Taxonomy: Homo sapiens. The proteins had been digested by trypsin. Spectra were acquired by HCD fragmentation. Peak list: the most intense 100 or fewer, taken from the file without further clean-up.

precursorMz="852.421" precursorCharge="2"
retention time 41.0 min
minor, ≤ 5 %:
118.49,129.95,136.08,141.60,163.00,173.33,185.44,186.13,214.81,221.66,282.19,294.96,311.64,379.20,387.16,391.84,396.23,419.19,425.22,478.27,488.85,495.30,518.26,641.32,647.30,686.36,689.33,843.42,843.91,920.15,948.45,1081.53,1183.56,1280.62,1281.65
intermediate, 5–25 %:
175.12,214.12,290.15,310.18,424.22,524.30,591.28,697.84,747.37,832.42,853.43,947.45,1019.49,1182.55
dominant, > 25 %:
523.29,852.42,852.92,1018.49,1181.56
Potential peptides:
1. (pyro)-QVVNVYADGKEVEDR, probability 99%
Elemental formula: C73H114N20O27; Calculated mass: 1702.8162 Da; Intensity explained: 94%; Backbone bonds with an ion: 12 of 14; Neutral mass: 1702.827 Da
Assigned peaks: 175.12 -> y1, 290.15 -> y2, 419.19 -> y3, 518.26 -> y4, 647.30 -> y5, 832.42 -> y7, 947.45 -> y8, 1018.49 -> y9, 1181.56 -> y10, 591.28 -> y10(2+), 1280.62 -> y11, 697.84 -> y12(2+), 747.37 -> y13(2+), 310.18 -> b3, 424.22 -> b4, 523.29 -> b5, 686.36 -> b6, 689.33 -> y12-NH3(2+), 282.19 -> a3, 396.23 -> a4, 495.30 -> a5, 843.42 -> precursor-H2O(2+), 852.42 -> precursor(2+), 186.13 -> int GK, 214.12 -> int VN, 136.08 -> Y immonium, 524.30 -> b5+i, 843.91 -> precursor-H2O(2+)+i, 852.92 -> precursor(2+)+i, 853.43 -> precursor(2+)+2i, 948.45 -> y8+i, 1019.49 -> y9+i, 1182.55 -> y10+i, 1183.56 -> y10+2i